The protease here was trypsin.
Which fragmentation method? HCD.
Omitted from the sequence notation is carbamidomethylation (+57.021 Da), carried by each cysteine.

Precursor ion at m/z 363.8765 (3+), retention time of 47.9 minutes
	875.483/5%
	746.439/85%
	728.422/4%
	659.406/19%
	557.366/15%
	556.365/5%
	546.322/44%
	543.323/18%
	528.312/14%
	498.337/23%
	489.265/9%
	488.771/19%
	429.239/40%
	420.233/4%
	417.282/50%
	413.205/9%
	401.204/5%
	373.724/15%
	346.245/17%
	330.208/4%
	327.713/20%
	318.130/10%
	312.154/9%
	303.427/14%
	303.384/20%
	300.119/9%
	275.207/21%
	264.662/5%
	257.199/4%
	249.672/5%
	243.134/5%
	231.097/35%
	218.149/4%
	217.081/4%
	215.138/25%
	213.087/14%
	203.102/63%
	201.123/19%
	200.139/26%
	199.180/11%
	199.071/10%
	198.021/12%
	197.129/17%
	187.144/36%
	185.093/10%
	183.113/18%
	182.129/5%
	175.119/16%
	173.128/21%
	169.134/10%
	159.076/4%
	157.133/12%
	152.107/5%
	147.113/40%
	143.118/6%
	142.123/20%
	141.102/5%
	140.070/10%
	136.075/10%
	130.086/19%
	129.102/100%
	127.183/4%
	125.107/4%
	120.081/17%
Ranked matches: {"LTESLEAAKK": "confident"}
Modifications: none
Elemental formula: C47H84N12O17
Monoisotopic mass: 1088.6077 Da
Intensity explained: 73%
Cleavages seen: 9 of 9
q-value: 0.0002
Peak assignments:
m/z 129.102: y1-H2O
m/z 130.086: y1-NH3
m/z 147.113: y1
m/z 173.128: internal SL-CO
m/z 183.113: internal SL-H2O
m/z 187.144: a2
m/z 197.129: b2-H2O
m/z 199.071: internal ES-H2O
m/z 200.139: internal AK
m/z 201.123: internal SL
m/z 203.102: internal TE-CO
m/z 213.087: internal TE-H2O
m/z 215.138: b2
m/z 217.081: internal ES
m/z 231.097: internal TE
m/z 243.134: internal LE
m/z 257.199: y2-H2O
m/z 264.662: y5-H2O++
m/z 275.207: y2
m/z 300.119: internal TES-H2O
m/z 318.130: internal TES
m/z 330.208: y6++
m/z 346.245: y3
m/z 373.724: y7++
m/z 401.204: internal SLEA
m/z 413.205: b4-H2O
m/z 417.282: y4
m/z 429.239: y8-H2O++
m/z 488.771: y9++
m/z 528.312: y5-H2O
m/z 546.322: y5
m/z 659.406: y6
m/z 728.422: y7-H2O
m/z 746.439: y7
m/z 875.483: y8